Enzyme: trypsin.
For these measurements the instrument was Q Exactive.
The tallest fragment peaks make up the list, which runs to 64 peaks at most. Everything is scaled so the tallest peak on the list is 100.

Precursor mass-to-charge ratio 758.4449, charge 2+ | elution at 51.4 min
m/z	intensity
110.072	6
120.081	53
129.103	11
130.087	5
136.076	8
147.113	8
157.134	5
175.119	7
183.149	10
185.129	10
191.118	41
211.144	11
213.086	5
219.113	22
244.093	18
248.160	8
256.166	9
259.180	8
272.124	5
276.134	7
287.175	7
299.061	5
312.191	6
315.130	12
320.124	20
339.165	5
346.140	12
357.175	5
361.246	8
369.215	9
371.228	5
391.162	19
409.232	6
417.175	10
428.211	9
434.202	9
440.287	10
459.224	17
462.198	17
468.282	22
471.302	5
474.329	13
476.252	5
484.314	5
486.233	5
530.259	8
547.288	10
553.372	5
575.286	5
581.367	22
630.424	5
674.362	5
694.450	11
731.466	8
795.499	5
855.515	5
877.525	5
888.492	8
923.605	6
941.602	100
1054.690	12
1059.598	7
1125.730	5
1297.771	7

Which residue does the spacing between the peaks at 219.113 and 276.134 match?
The gap is 57.021, which matches glycine (G), residue mass 57.021.

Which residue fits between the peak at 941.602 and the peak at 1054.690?
It works out to 113.088, which fits leucine or isoleucine (L/I) (residue mass 113.084).

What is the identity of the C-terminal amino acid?
Lysine, K.

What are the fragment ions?
147.113 y1 | 248.160 y2 | 361.246 y3 | 474.329 y4 | 630.424 y6 | 731.466 y7 | 941.602 y9 | 471.302 y9^2 | 1054.690 y10 | 1125.730 y11 | 1297.771 y13 | 219.113 b2 | 276.134 b3 | 391.162 b4 | 462.198 b5 | 575.286 b6 | 129.103 y1-H2O | 130.087 y1-NH3 | 191.118 a2 | 434.202 a5 | 547.288 a6 | 157.134 AL-CO internal | 183.149 LP-CO internal | 185.129 AL internal | 211.144 LP internal | 244.093 GDA internal | 312.191 PLT internal | 320.124 FGD internal | 357.175 GDAL internal | 369.215 PLTG internal | 371.228 LTGV internal | 468.282 PLTGV internal | 581.367 PLTGVI internal | 120.081 F immonium

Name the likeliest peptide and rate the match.
AFGDALPLTGVILTK [confident, 99%]

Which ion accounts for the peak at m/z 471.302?
m/z 471.302: y9^2, the last 9 residues (PLTGVILTK), charge 2+.

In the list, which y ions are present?
y1, y2, y3, y4, y6, y7, y9, y10, y11 and y13.

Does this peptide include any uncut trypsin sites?
No site was missed.